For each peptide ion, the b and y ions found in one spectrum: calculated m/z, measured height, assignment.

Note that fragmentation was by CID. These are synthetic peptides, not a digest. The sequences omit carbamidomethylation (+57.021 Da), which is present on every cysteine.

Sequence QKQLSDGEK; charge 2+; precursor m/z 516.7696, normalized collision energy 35
moz=448.20 | relInt=999 | annotation=y4; moz=498.30 | relInt=931 | annotation=b4;
moz=886.43 | relInt=445 | annotation=b8; moz=700.36 | relInt=351 | annotation=b6;
moz=776.38 | relInt=333 | annotation=y7; moz=757.38 | relInt=281 | annotation=b7;
moz=333.18 | relInt=273 | annotation=y3; moz=904.47 | relInt=203 | annotation=y8;
moz=385.22 | relInt=166 | annotation=b3; moz=443.72 | relInt=160 | annotation=b8^2;
moz=350.68 | relInt=133 | annotation=b6^2; moz=147.11 | relInt=88 | annotation=y1;
moz=379.20 | relInt=84 | annotation=b7^2; moz=276.16 | relInt=55 | annotation=y2;
moz=257.16 | relInt=52 | annotation=b2; moz=535.24 | relInt=35 | annotation=y5;
moz=585.34 | relInt=25 | annotation=b5; moz=293.17 | relInt=22 | annotation=b5^2

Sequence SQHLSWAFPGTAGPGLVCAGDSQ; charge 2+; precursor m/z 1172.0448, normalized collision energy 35
moz=1386.63 | relInt=999 | annotation=y15; moz=957.46 | relInt=733 | annotation=b8;
moz=1060.47 | relInt=319 | annotation=y11; moz=1283.62 | relInt=214 | annotation=b12;
moz=1533.70 | relInt=194 | annotation=y16; moz=1706.86 | relInt=175 | annotation=b17;
moz=810.39 | relInt=167 | annotation=b7; moz=1003.45 | relInt=144 | annotation=y10;
moz=1340.64 | relInt=110 | annotation=b13; moz=637.22 | relInt=91 | annotation=y6;
moz=1131.51 | relInt=88 | annotation=y12; moz=1607.80 | relInt=78 | annotation=b16;
moz=1212.58 | relInt=54 | annotation=b11; moz=1604.74 | relInt=52 | annotation=y17;
moz=736.29 | relInt=40 | annotation=y7; moz=739.35 | relInt=40 | annotation=b6;
moz=1866.90 | relInt=29 | annotation=b18; moz=1289.58 | relInt=28 | annotation=y14;
moz=1111.53 | relInt=24 | annotation=b10; moz=1790.82 | relInt=23 | annotation=y18;
moz=1232.56 | relInt=21 | annotation=y13; moz=1054.51 | relInt=21 | annotation=b9;
moz=997.98 | relInt=20 | annotation=b20^2; moz=553.27 | relInt=19 | annotation=b5;
moz=1937.93 | relInt=17 | annotation=b19; moz=466.24 | relInt=16 | annotation=b4;
moz=477.19 | relInt=14 | annotation=y5; moz=1494.71 | relInt=13 | annotation=b15;
moz=1877.85 | relInt=12 | annotation=y19; moz=849.38 | relInt=8 | annotation=y8;
moz=933.95 | relInt=7 | annotation=b18^2; moz=906.40 | relInt=6 | annotation=y9;
moz=353.16 | relInt=5 | annotation=b3; moz=1437.69 | relInt=5 | annotation=b14;
moz=1990.93 | relInt=4 | annotation=y20; moz=406.16 | relInt=4 | annotation=y4;
moz=1128.53 | relInt=3 | annotation=y22^2; moz=747.86 | relInt=3 | annotation=b15^2;
moz=719.35 | relInt=2 | annotation=b14^2; moz=1064.50 | relInt=2 | annotation=y21^2;
moz=804.40 | relInt=2 | annotation=b16^2; moz=606.79 | relInt=1 | annotation=b11^2;
moz=642.31 | relInt=1 | annotation=b12^2; moz=1994.95 | relInt=1 | annotation=b20;
moz=670.82 | relInt=1 | annotation=b13^2; moz=349.14 | relInt=1 | annotation=y3

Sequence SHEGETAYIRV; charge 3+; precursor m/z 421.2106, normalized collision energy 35
moz=550.33 | relInt=999 | annotation=y4; moz=356.65 | relInt=806 | annotation=b7^2;
moz=275.67 | relInt=568 | annotation=y4^2; moz=387.27 | relInt=489 | annotation=y3;
moz=438.18 | relInt=249 | annotation=b8^2; moz=712.29 | relInt=190 | annotation=b7;
moz=311.19 | relInt=118 | annotation=y5^2; moz=572.77 | relInt=92 | annotation=b10^2;
moz=641.25 | relInt=87 | annotation=b6; moz=274.19 | relInt=82 | annotation=y2;
moz=321.13 | relInt=78 | annotation=b6^2; moz=361.71 | relInt=71 | annotation=y6^2;
moz=540.20 | relInt=68 | annotation=b5; moz=621.37 | relInt=56 | annotation=y5;
moz=494.72 | relInt=29 | annotation=b9^2; moz=225.10 | relInt=23 | annotation=b2;
moz=194.14 | relInt=14 | annotation=y3^2; moz=270.61 | relInt=9 | annotation=b5^2;
moz=411.16 | relInt=9 | annotation=b4; moz=875.35 | relInt=8 | annotation=b8;
moz=354.14 | relInt=5 | annotation=b3; moz=722.42 | relInt=4 | annotation=y6;
moz=426.23 | relInt=1 | annotation=y7^2; moz=206.08 | relInt=1 | annotation=b4^2;
moz=851.46 | relInt=1 | annotation=y7; moz=908.48 | relInt=1 | annotation=y8

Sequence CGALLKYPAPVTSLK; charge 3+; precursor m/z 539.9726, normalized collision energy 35
moz=644.40 | relInt=999 | annotation=y6; moz=488.28 | relInt=648 | annotation=y9^2;
moz=322.70 | relInt=479 | annotation=y6^2; moz=406.75 | relInt=438 | annotation=y8^2;
moz=487.76 | relInt=395 | annotation=b9^2; moz=812.49 | relInt=381 | annotation=y8;
moz=665.41 | relInt=274 | annotation=y12^2; moz=806.42 | relInt=229 | annotation=b7;
moz=608.87 | relInt=224 | annotation=y11^2; moz=403.72 | relInt=170 | annotation=b7^2;
moz=974.51 | relInt=170 | annotation=b9; moz=700.93 | relInt=162 | annotation=y13^2;
moz=515.26 | relInt=156 | annotation=b5; moz=452.24 | relInt=153 | annotation=b8^2;
moz=643.36 | relInt=123 | annotation=b6; moz=975.55 | relInt=122 | annotation=y9;
moz=289.10 | relInt=121 | annotation=b3; moz=715.43 | relInt=94 | annotation=y7;
moz=402.18 | relInt=62 | annotation=b4; moz=552.33 | relInt=62 | annotation=y10^2;
moz=448.28 | relInt=48 | annotation=y4; moz=547.34 | relInt=41 | annotation=y5;
moz=729.44 | relInt=38 | annotation=y14^2; moz=218.06 | relInt=23 | annotation=b2;
moz=585.82 | relInt=18 | annotation=b11^2; moz=347.23 | relInt=17 | annotation=y3;
moz=736.40 | relInt=17 | annotation=b14^2; moz=358.22 | relInt=11 | annotation=y7^2;
moz=322.18 | relInt=11 | annotation=b6^2; moz=636.34 | relInt=10 | annotation=b12^2;
moz=260.20 | relInt=8 | annotation=y2; moz=274.18 | relInt=4 | annotation=y5^2;
moz=536.29 | relInt=1 | annotation=b10^2; moz=1170.63 | relInt=1 | annotation=b11

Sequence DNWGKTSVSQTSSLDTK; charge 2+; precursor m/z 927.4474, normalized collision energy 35
moz=869.93 | relInt=999 | annotation=y16^2; moz=1253.62 | relInt=875 | annotation=y12;
moz=1606.73 | relInt=814 | annotation=b15; moz=966.47 | relInt=763 | annotation=y9;
moz=1152.57 | relInt=524 | annotation=y11; moz=812.91 | relInt=344 | annotation=y15^2;
moz=888.42 | relInt=266 | annotation=b8; moz=1438.74 | relInt=218 | annotation=y14;
moz=751.38 | relInt=210 | annotation=y7; moz=702.32 | relInt=206 | annotation=b6;
moz=1065.54 | relInt=201 | annotation=y10; moz=650.34 | relInt=166 | annotation=y6;
moz=719.87 | relInt=157 | annotation=y14^2; moz=1491.71 | relInt=121 | annotation=b14;
moz=473.18 | relInt=108 | annotation=b4; moz=601.27 | relInt=92 | annotation=b5;
moz=879.44 | relInt=90 | annotation=y8; moz=803.87 | relInt=88 | annotation=b15^2;
moz=789.35 | relInt=86 | annotation=b7; moz=691.36 | relInt=83 | annotation=y13^2;
moz=854.39 | relInt=82 | annotation=b16^2; moz=440.22 | relInt=75 | annotation=y8^2;
moz=563.30 | relInt=71 | annotation=y5; moz=1204.56 | relInt=70 | annotation=b11;
moz=1103.51 | relInt=69 | annotation=b10; moz=416.16 | relInt=63 | annotation=b3;
moz=363.19 | relInt=63 | annotation=y3; moz=1381.72 | relInt=62 | annotation=y13;
moz=1291.59 | relInt=42 | annotation=b12; moz=476.27 | relInt=37 | annotation=y4;
moz=488.23 | relInt=35 | annotation=b9^2; moz=746.36 | relInt=31 | annotation=b14^2;
moz=975.45 | relInt=30 | annotation=b9; moz=1707.78 | relInt=22 | annotation=b16;
moz=1378.62 | relInt=18 | annotation=b13; moz=576.79 | relInt=14 | annotation=y11^2;
moz=689.82 | relInt=11 | annotation=b13^2; moz=646.30 | relInt=7 | annotation=b12^2;
moz=1624.82 | relInt=6 | annotation=y15

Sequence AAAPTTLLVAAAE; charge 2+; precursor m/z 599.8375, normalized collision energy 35
moz=980.58 | relInt=999 | annotation=b11; moz=838.50 | relInt=938 | annotation=b9;
moz=573.32 | relInt=903 | annotation=y6; moz=626.35 | relInt=858 | annotation=b7;
moz=361.17 | relInt=507 | annotation=y4; moz=739.43 | relInt=501 | annotation=b8;
moz=460.24 | relInt=474 | annotation=y5; moz=909.54 | relInt=441 | annotation=b10;
moz=1051.61 | relInt=433 | annotation=b12; moz=219.10 | relInt=363 | annotation=y2;
moz=985.56 | relInt=277 | annotation=y10; moz=290.13 | relInt=157 | annotation=y3;
moz=686.41 | relInt=149 | annotation=y7; moz=513.27 | relInt=125 | annotation=b6;
moz=214.12 | relInt=99 | annotation=b3; moz=787.46 | relInt=77 | annotation=y8;
moz=412.22 | relInt=68 | annotation=b5; moz=1056.59 | relInt=12 | annotation=y11;
moz=311.17 | relInt=7 | annotation=b4; moz=888.50 | relInt=6 | annotation=y9

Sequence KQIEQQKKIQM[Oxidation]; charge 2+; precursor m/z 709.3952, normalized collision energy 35
moz=626.87 | relInt=999 | annotation=b10^2; moz=627.35 | relInt=999 | annotation=b5;
moz=645.35 | relInt=377 | annotation=y10^2; moz=1124.68 | relInt=320 | annotation=b9;
moz=535.29 | relInt=280 | annotation=y4; moz=883.50 | relInt=264 | annotation=b7;
moz=1161.63 | relInt=194 | annotation=y9; moz=1011.59 | relInt=178 | annotation=b8;
moz=663.39 | relInt=160 | annotation=y5; moz=581.32 | relInt=149 | annotation=y9^2;
moz=755.40 | relInt=135 | annotation=b6; moz=1048.55 | relInt=127 | annotation=y8;
moz=499.29 | relInt=121 | annotation=b4; moz=919.50 | relInt=109 | annotation=y7;
moz=791.44 | relInt=109 | annotation=y6; moz=562.84 | relInt=107 | annotation=b9^2;
moz=370.24 | relInt=107 | annotation=b3; moz=294.11 | relInt=70 | annotation=y2;
moz=407.20 | relInt=55 | annotation=y3; moz=257.16 | relInt=38 | annotation=b2;
moz=1252.74 | relInt=29 | annotation=b10; moz=1289.69 | relInt=25 | annotation=y10;
moz=506.30 | relInt=24 | annotation=b8^2; moz=524.78 | relInt=14 | annotation=y8^2;
moz=460.26 | relInt=9 | annotation=y7^2; moz=314.18 | relInt=5 | annotation=b5^2;
moz=332.20 | relInt=4 | annotation=y5^2

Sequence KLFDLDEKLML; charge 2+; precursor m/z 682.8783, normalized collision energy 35
moz=617.33 | relInt=999 | annotation=b10^2; moz=617.37 | relInt=999 | annotation=b5;
moz=495.27 | relInt=83 | annotation=b8^2; moz=618.83 | relInt=48 | annotation=y10^2;
moz=504.28 | relInt=45 | annotation=b4; moz=504.32 | relInt=45 | annotation=y4;
moz=633.36 | relInt=44 | annotation=y5; moz=861.44 | relInt=34 | annotation=b7;
moz=861.48 | relInt=34 | annotation=y7; moz=748.39 | relInt=32 | annotation=y6;
moz=1123.57 | relInt=32 | annotation=y9; moz=562.29 | relInt=32 | annotation=y9^2;
moz=431.22 | relInt=29 | annotation=b7^2; moz=431.24 | relInt=29 | annotation=y7^2;
moz=1233.65 | relInt=23 | annotation=b10; moz=732.39 | relInt=19 | annotation=b6;
moz=242.19 | relInt=14 | annotation=b2; moz=989.53 | relInt=10 | annotation=b8;
moz=376.23 | relInt=9 | annotation=y3; moz=1102.61 | relInt=7 | annotation=b9;
moz=976.50 | relInt=6 | annotation=y8; moz=389.25 | relInt=5 | annotation=b3;
moz=317.19 | relInt=5 | annotation=y5^2; moz=1236.65 | relInt=5 | annotation=y10;
moz=263.14 | relInt=3 | annotation=y2

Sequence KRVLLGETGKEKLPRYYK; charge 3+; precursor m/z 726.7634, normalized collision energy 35
moz=670.41 | relInt=999 | annotation=b12^2; moz=691.89 | relInt=770 | annotation=y11^2;
moz=967.57 | relInt=765 | annotation=y7; moz=796.50 | relInt=762 | annotation=b7;
moz=839.48 | relInt=746 | annotation=y6; moz=606.36 | relInt=488 | annotation=b11^2;
moz=1096.61 | relInt=439 | annotation=y8; moz=1016.59 | relInt=383 | annotation=b17^2;
moz=612.86 | relInt=341 | annotation=y9^2; moz=641.37 | relInt=330 | annotation=y10^2;
moz=756.41 | relInt=312 | annotation=y12^2; moz=1025.59 | relInt=308 | annotation=y17^2;
moz=947.54 | relInt=273 | annotation=y16^2; moz=1082.67 | relInt=265 | annotation=b10;
moz=484.29 | relInt=245 | annotation=y7^2; moz=954.57 | relInt=235 | annotation=b9;
moz=897.55 | relInt=227 | annotation=b8; moz=667.46 | relInt=225 | annotation=b6;
moz=610.44 | relInt=190 | annotation=b5; moz=853.53 | relInt=165 | annotation=b15^2;
moz=784.93 | relInt=163 | annotation=y13^2; moz=473.24 | relInt=132 | annotation=y3;
moz=935.06 | relInt=121 | annotation=b16^2; moz=548.81 | relInt=118 | annotation=y8^2;
moz=1211.71 | relInt=107 | annotation=b11; moz=629.34 | relInt=101 | annotation=y4;
moz=497.36 | relInt=97 | annotation=b4; moz=841.47 | relInt=96 | annotation=y14^2;
moz=477.79 | relInt=75 | annotation=b9^2; moz=285.20 | relInt=60 | annotation=b2;
moz=449.28 | relInt=56 | annotation=b8^2; moz=384.27 | relInt=49 | annotation=b3;
moz=420.24 | relInt=42 | annotation=y6^2; moz=1224.71 | relInt=35 | annotation=y9;
moz=334.23 | relInt=34 | annotation=b6^2; moz=310.18 | relInt=34 | annotation=y2;
moz=315.17 | relInt=30 | annotation=y4^2; moz=398.76 | relInt=30 | annotation=b7^2;
moz=1281.73 | relInt=21 | annotation=y10; moz=1382.78 | relInt=10 | annotation=y11;
moz=726.95 | relInt=7 | annotation=b13^2; moz=249.18 | relInt=7 | annotation=b4^2;
moz=237.12 | relInt=6 | annotation=y3^2; moz=1568.84 | relInt=4 | annotation=y13;
moz=726.39 | relInt=3 | annotation=y5

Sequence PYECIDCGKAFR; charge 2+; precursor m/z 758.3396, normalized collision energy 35
moz=738.37 | relInt=999 | annotation=y6; moz=853.40 | relInt=777 | annotation=y7;
moz=628.28 | relInt=545 | annotation=y10^2; moz=778.31 | relInt=510 | annotation=b6;
moz=1126.51 | relInt=500 | annotation=y9; moz=709.81 | relInt=453 | annotation=y11^2;
moz=966.48 | relInt=322 | annotation=y8; moz=1255.56 | relInt=288 | annotation=y10;
moz=390.17 | relInt=287 | annotation=b3; moz=550.20 | relInt=232 | annotation=b4;
moz=578.34 | relInt=223 | annotation=y5; moz=393.22 | relInt=211 | annotation=y3;
moz=261.12 | relInt=183 | annotation=b2; moz=1123.45 | relInt=149 | annotation=b9;
moz=1341.56 | relInt=129 | annotation=b11; moz=563.76 | relInt=129 | annotation=y9^2;
moz=663.28 | relInt=121 | annotation=b5; moz=322.19 | relInt=117 | annotation=y2;
moz=369.69 | relInt=115 | annotation=y6^2; moz=1194.49 | relInt=90 | annotation=b10;
moz=521.32 | relInt=69 | annotation=y4; moz=671.28 | relInt=57 | annotation=b11^2;
moz=938.34 | relInt=42 | annotation=b7; moz=1418.62 | relInt=36 | annotation=y11;
moz=427.20 | relInt=28 | annotation=y7^2; moz=995.36 | relInt=28 | annotation=b8;
moz=562.23 | relInt=22 | annotation=b9^2

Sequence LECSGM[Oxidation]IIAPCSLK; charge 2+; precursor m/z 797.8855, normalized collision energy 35
moz=604.31 | relInt=999 | annotation=y5; moz=675.35 | relInt=883 | annotation=y6;
moz=991.46 | relInt=572 | annotation=b9; moz=676.82 | relInt=478 | annotation=y12^2;
moz=920.42 | relInt=447 | annotation=b8; moz=788.43 | relInt=407 | annotation=y7;
moz=901.52 | relInt=136 | annotation=y8; moz=1192.61 | relInt=107 | annotation=y11;
moz=1105.57 | relInt=98 | annotation=y10; moz=807.34 | relInt=71 | annotation=b7;
moz=694.25 | relInt=64 | annotation=b6; moz=1048.55 | relInt=52 | annotation=y9;
moz=1448.66 | relInt=42 | annotation=b13; moz=403.16 | relInt=40 | annotation=b3;
moz=1352.64 | relInt=33 | annotation=y12; moz=741.34 | relInt=32 | annotation=y13^2;
moz=1248.54 | relInt=32 | annotation=b11; moz=347.23 | relInt=21 | annotation=y3;
moz=547.22 | relInt=19 | annotation=b5; moz=507.26 | relInt=17 | annotation=y4;
moz=490.20 | relInt=13 | annotation=b4; moz=1335.57 | relInt=13 | annotation=b12;
moz=1088.51 | relInt=9 | annotation=b10; moz=243.13 | relInt=8 | annotation=b2;
moz=260.20 | relInt=4 | annotation=y2; moz=596.81 | relInt=2 | annotation=y11^2;
moz=553.29 | relInt=1 | annotation=y10^2

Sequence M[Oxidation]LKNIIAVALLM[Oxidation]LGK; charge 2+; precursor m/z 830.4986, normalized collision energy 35
moz=1044.65 | relInt=999 | annotation=y10; moz=756.98 | relInt=786 | annotation=y14^2;
moz=757.45 | relInt=786 | annotation=b14^2; moz=700.44 | relInt=670 | annotation=y13^2;
moz=761.46 | relInt=656 | annotation=y7; moz=1271.78 | relInt=652 | annotation=y12;
moz=931.56 | relInt=620 | annotation=y9; moz=728.94 | relInt=586 | annotation=b13^2;
moz=729.43 | relInt=586 | annotation=b6; moz=1157.73 | relInt=532 | annotation=y11;
moz=542.33 | relInt=456 | annotation=b10^2; moz=616.35 | relInt=432 | annotation=b5;
moz=899.54 | relInt=408 | annotation=b8; moz=860.53 | relInt=401 | annotation=y8;
moz=579.37 | relInt=398 | annotation=y11^2; moz=690.42 | relInt=378 | annotation=y6;
moz=577.34 | relInt=357 | annotation=y5; moz=1512.95 | relInt=348 | annotation=y14;
moz=1196.74 | relInt=298 | annotation=b11; moz=636.39 | relInt=278 | annotation=y12^2;
moz=1513.88 | relInt=269 | annotation=b14; moz=970.58 | relInt=259 | annotation=b9;
moz=503.26 | relInt=257 | annotation=b4; moz=485.79 | relInt=245 | annotation=b9^2;
moz=672.39 | relInt=231 | annotation=b12^2; moz=464.25 | relInt=161 | annotation=y4;
moz=1083.66 | relInt=155 | annotation=b10; moz=1399.87 | relInt=128 | annotation=y13;
moz=389.22 | relInt=111 | annotation=b3; moz=1456.86 | relInt=98 | annotation=b13;
moz=450.27 | relInt=82 | annotation=b8^2; moz=466.29 | relInt=81 | annotation=y9^2;
moz=1343.78 | relInt=76 | annotation=b12; moz=317.22 | relInt=70 | annotation=y3;
moz=381.23 | relInt=63 | annotation=y7^2; moz=261.13 | relInt=54 | annotation=b2

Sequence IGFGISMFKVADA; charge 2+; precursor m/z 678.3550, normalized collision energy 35
moz=633.83 | relInt=999 | annotation=b12^2; moz=868.42 | relInt=803 | annotation=y8;
moz=650.35 | relInt=279 | annotation=y6; moz=1151.63 | relInt=259 | annotation=b11;
moz=488.29 | relInt=213 | annotation=b5; moz=375.19 | relInt=200 | annotation=y4;
moz=375.20 | relInt=200 | annotation=b4; moz=781.39 | relInt=181 | annotation=y7;
moz=981.51 | relInt=178 | annotation=y9; moz=981.52 | relInt=178 | annotation=b9;
moz=1080.59 | relInt=169 | annotation=b10; moz=593.30 | relInt=168 | annotation=y11^2;
moz=1038.53 | relInt=150 | annotation=y10; moz=503.28 | relInt=143 | annotation=y5;
moz=576.32 | relInt=111 | annotation=b11^2; moz=853.43 | relInt=78 | annotation=b8;
moz=575.32 | relInt=76 | annotation=b6; moz=706.36 | relInt=65 | annotation=b7;
moz=205.08 | relInt=43 | annotation=y2; moz=276.12 | relInt=43 | annotation=y3;
moz=540.80 | relInt=32 | annotation=b10^2; moz=621.81 | relInt=28 | annotation=y12^2;
moz=318.18 | relInt=26 | annotation=b3; moz=519.77 | relInt=23 | annotation=y10^2;
moz=1242.62 | relInt=21 | annotation=y12; moz=491.26 | relInt=19 | annotation=y9^2;
moz=491.26 | relInt=19 | annotation=b9^2; moz=1185.60 | relInt=15 | annotation=y11;
moz=1266.66 | relInt=5 | annotation=b12; moz=325.68 | relInt=1 | annotation=y6^2;
moz=391.20 | relInt=1 | annotation=y7^2

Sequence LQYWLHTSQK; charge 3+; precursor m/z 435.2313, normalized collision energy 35
moz=531.77 | relInt=999 | annotation=y8^2; moz=595.80 | relInt=182 | annotation=y9^2;
moz=242.15 | relInt=165 | annotation=b2; moz=450.24 | relInt=42 | annotation=y7^2;
moz=713.39 | relInt=40 | annotation=y6; moz=600.31 | relInt=40 | annotation=y5;
moz=463.25 | relInt=35 | annotation=y4; moz=421.22 | relInt=25 | annotation=b6^2;
moz=405.21 | relInt=16 | annotation=b3; moz=357.20 | relInt=15 | annotation=y6^2;
moz=300.66 | relInt=14 | annotation=y5^2; moz=579.29 | relInt=13 | annotation=b9^2;
moz=515.26 | relInt=9 | annotation=b8^2; moz=362.20 | relInt=9 | annotation=y3;
moz=471.75 | relInt=7 | annotation=b7^2; moz=147.11 | relInt=6 | annotation=y1;
moz=591.29 | relInt=5 | annotation=b4; moz=899.47 | relInt=2 | annotation=y7;
moz=275.17 | relInt=2 | annotation=y2; moz=704.38 | relInt=2 | annotation=b5;
moz=1029.52 | relInt=1 | annotation=b8; moz=232.13 | relInt=1 | annotation=y4^2;
moz=841.44 | relInt=1 | annotation=b6; moz=138.09 | relInt=1 | annotation=y2^2